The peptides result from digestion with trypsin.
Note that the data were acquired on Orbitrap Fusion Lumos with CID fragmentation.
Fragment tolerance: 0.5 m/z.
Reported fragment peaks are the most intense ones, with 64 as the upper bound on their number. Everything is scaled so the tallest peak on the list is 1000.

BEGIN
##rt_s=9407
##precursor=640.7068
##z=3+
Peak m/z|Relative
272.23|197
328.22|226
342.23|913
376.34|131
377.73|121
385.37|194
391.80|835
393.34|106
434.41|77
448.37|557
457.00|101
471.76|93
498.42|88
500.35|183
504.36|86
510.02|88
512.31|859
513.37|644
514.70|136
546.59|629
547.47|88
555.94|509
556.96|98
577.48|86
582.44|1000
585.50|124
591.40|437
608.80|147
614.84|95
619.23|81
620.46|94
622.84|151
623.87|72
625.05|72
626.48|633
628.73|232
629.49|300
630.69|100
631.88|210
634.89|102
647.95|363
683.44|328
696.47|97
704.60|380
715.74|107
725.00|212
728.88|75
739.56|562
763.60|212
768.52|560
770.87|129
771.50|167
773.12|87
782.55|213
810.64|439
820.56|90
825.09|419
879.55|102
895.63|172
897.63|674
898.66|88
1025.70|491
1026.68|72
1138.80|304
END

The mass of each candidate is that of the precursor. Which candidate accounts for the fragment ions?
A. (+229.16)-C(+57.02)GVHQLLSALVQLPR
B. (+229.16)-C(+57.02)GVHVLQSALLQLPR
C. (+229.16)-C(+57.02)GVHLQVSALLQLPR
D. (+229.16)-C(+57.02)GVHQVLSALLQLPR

B, namely (+229.16)-C(+57.02)GVHVLQSALLQLPR.

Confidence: almost certain
Peaks accounted for:
272.23  y2
342.23  b4++
385.37  y3
391.80  b5++
448.37  b6++
512.31  b7++
555.94  b8++
582.44  b9-H2O++
591.40  b9++
626.48  y5
634.89  precursor-H2O+++
647.95  b10++
683.44  b4
704.60  b11++
739.56  y6
768.52  b12++
782.55  b5
810.64  y7
825.09  b13++
895.63  b6
897.63  y8
898.66  y8 13C
1025.70  y9
1026.68  y9 13C
1138.80  y10